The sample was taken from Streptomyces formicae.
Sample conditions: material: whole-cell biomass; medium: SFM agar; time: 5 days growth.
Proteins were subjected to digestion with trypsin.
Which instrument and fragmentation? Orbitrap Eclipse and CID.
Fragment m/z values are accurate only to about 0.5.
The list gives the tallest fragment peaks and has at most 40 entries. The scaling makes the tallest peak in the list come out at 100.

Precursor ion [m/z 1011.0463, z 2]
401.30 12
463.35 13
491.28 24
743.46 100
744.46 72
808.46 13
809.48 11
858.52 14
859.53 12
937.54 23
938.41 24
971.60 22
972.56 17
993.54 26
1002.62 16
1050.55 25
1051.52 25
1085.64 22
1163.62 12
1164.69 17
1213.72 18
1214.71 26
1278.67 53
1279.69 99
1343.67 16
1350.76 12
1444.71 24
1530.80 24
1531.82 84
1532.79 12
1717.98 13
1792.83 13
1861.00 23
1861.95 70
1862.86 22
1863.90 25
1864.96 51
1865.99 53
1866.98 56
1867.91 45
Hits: {"[TMTpro]-WSTEEILDAAAELLR": "firm"}
Modifications: a TMTpro tag on the N-terminus; Theoretical neutral mass: 2020.0802 Da; Error: -1.0 ppm; Share of listed intensity explained: 30%; Bonds covered: 7 of 14; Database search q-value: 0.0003; From protein: Transcriptional regulator (KY5_1027c, A0A291Q3I2); Location: 7-21; Organism: Streptomyces formicae
Assigned peaks:
401.30,y3
463.35,a1
491.28,b1
743.46,y7
808.46,b4
858.52,y8
937.54,b5
971.60,y9
972.56,y9 13C
1050.55,b6
1163.62,b7
1213.72,y11
1278.67,b8
1530.80,y14